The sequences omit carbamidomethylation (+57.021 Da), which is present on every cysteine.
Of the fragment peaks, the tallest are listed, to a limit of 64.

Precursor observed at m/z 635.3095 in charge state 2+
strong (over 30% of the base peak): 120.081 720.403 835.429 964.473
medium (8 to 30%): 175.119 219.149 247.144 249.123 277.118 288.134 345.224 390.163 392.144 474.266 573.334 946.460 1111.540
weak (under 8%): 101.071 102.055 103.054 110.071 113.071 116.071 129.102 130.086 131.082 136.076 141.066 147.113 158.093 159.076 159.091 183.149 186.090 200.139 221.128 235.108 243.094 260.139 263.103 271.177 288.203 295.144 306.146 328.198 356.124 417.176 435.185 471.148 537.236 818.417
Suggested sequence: GTFEDFVEGLR, probability 99%
Molecular formula: C57H84N14O19
Matched intensity: 87%
Cleavages seen: 9 of 10
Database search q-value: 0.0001
Measured neutral mass: 1268.604 Da
Residues whose order the peaks leave open: G1-T2
Peak identities: immonium E at 102.055, immonium F at 120.081, a2 at 131.082, b2-H2O at 141.066, y1-NH3 at 158.093, b2 at 159.076, y1 at 175.119, int. FV-CO at 219.149, int. TF-CO at 221.128, int. DF-CO at 235.108, int. FV at 247.144, int. TF at 249.123, int. DF at 263.103, y2-NH3 at 271.177, int. FE at 277.118, b3-H2O at 288.134, y2 at 288.203, b3 at 306.146, y3-NH3 at 328.198, y3 at 345.224, int. FED at 392.144, b4-H2O at 417.176, b4 at 435.185, y4 at 474.266, y5 at 573.334, y6 at 720.403, y7 at 835.429, y8-H2O at 946.460, y8 at 964.473, y9 at 1111.540

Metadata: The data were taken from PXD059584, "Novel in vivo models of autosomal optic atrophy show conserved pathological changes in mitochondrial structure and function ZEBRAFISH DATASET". The material is from Danio rerio. Sample conditions: material: larval heads. Peptides were produced with trypsin as the protease. Measured on Q Exactive. The peak lists were processed by MaxQuant, which moves fragments of known charge to their 1+ m/z.